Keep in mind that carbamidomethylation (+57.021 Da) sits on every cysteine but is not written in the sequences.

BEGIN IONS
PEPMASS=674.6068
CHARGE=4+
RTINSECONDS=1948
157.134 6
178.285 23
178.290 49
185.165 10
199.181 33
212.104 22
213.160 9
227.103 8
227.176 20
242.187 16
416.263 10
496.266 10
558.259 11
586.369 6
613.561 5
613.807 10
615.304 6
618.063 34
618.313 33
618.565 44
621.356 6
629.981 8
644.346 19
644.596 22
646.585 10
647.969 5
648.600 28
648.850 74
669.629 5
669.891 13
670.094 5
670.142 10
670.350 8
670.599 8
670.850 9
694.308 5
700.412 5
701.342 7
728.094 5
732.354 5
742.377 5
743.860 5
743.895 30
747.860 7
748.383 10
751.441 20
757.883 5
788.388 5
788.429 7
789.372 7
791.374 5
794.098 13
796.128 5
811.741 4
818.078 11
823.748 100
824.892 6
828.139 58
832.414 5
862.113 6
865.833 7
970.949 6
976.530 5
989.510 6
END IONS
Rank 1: ILPELKDDKEISSHDSSTNGLINR(me) [0.40]
Measured neutral mass: 2694.398 Da
Annotation: 823.748 [y22³⁺] | 618.565 [y22⁴⁺ iso2] | 618.063 [y22⁴⁺] | 199.181 [a2] | 618.313 [y22⁴⁺ iso1] | 227.176 [b2] | 416.263 [y3] | 748.383 [y20³⁺] | 670.850 [precursor-NH3⁴⁺ iso2] | 670.599 [precursor-NH3⁴⁺ iso1] | 670.350 [precursor-NH3⁴⁺] | 701.342 [y13²⁺] | 586.369 [y5] | 700.412 [y6] | 757.883 [y14²⁺]

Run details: Sample from Escherichia coli. Recorded for this sample: fraction: peptide SEC fraction 7. The protease used was trypsin. Peptides were fragmented with HCD and the spectra were recorded on Orbitrap Fusion Lumos.